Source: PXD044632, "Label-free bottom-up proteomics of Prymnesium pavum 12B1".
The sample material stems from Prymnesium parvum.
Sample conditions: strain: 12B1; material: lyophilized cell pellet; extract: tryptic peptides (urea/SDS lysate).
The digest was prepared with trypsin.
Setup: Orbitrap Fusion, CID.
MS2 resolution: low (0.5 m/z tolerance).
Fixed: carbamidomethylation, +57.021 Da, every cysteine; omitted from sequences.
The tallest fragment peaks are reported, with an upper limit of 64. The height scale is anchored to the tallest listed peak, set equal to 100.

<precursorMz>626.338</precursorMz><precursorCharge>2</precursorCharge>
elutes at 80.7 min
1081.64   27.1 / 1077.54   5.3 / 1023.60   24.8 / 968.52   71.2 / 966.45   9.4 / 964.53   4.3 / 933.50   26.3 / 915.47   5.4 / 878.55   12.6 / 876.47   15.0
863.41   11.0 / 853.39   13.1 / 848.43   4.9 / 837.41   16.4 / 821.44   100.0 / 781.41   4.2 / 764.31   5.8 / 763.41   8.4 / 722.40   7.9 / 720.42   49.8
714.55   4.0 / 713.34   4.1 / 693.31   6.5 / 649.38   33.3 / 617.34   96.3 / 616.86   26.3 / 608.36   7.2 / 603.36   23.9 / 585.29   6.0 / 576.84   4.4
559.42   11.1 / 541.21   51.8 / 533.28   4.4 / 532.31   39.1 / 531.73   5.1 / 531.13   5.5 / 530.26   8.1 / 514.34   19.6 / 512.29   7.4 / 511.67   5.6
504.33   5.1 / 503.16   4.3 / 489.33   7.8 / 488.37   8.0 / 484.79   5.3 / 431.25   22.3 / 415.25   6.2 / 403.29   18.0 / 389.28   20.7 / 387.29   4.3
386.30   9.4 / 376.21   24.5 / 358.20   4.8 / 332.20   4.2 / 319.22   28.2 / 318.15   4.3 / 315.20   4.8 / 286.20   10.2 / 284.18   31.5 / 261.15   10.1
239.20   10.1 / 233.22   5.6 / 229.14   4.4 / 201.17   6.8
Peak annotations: 319.22 y3 +TAK | 376.21 y4 +G | 489.33 y5 +I | 649.38 y6 +C | 720.42 y7 +A | 821.44 y8 +T | 968.52 y9 +F | 484.79 y9++ | 1081.64 y10 +L | 541.21 y10++ | 576.84 y11++ +A | 284.18 b3 +VAL | 431.25 b4 +F | 532.31 b5 +T | 603.36 b6 +A | 763.41 b7 +C | 876.47 b8 +I | 933.50 b9 +G | 201.17 y2-NH3 | 358.20 y4-H2O | 514.34 b5-H2O | 585.29 b6-H2O | 915.47 b9-H2O | 403.29 a4 | 504.33 a5 | 617.34 prec-H2O++ | 533.28 b5 13C
Proposed peptide: VALFTACIGTAK
Conf.: almost certain, 99%
Competing matches: none close
Elemental formula: C56H94N14O16S | Bond coverage: 9 of 11 | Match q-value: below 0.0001 | Protein match: Uncharacterized protein (AB1Y20_000961, A0AB34KAM7) | Residues: 69-80 | Observed mass: 1250.661 Da | Order not shown by the fragments: T10-K12